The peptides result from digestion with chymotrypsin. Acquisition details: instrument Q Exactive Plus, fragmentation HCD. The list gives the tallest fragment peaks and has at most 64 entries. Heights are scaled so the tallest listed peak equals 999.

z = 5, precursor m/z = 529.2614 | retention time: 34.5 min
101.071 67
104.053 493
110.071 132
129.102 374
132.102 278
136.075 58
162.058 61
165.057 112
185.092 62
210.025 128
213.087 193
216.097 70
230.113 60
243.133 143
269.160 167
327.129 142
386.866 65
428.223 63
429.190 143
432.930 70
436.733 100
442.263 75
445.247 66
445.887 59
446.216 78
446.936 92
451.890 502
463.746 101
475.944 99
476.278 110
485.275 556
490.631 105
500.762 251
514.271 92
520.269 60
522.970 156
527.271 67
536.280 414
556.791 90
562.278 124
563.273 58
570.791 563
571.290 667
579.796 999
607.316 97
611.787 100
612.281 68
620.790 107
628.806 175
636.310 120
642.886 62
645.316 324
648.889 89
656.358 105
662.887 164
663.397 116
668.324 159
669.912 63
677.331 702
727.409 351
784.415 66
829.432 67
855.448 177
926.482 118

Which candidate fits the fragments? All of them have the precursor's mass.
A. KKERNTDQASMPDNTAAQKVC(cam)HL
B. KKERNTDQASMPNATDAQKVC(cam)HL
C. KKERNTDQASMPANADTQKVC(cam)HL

Answer A: KKERNTDQASMPDNTAAQKVC(cam)HL. The b and y ion matches total 20 for A, 17 for B and 15 for C.

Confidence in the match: confident
Interpreted peaks:
101.071  immonium Q
104.053  immonium M
110.071  immonium H
129.102  b2^2+
132.102  y1
185.092  PD-28 internal
213.087  PD internal
216.097  NT internal
269.160  y2
327.129  PDN internal
386.866  b10^3+
429.190  y3
436.733  b7^2+
451.890  y12^3+
463.746  y8^2+
500.762  b8^2+
514.271  y9^2+
527.271  b9-18^2+
536.280  b9^2+
570.791  b10-18^2+
571.290  y10^2+
579.796  b10^2+
628.806  y11^2+
636.310  b11-18^2+
645.316  b11^2+
656.358  y5
668.324  y12-18^2+
677.331  y12^2+
784.415  y6
855.448  y7
926.482  y8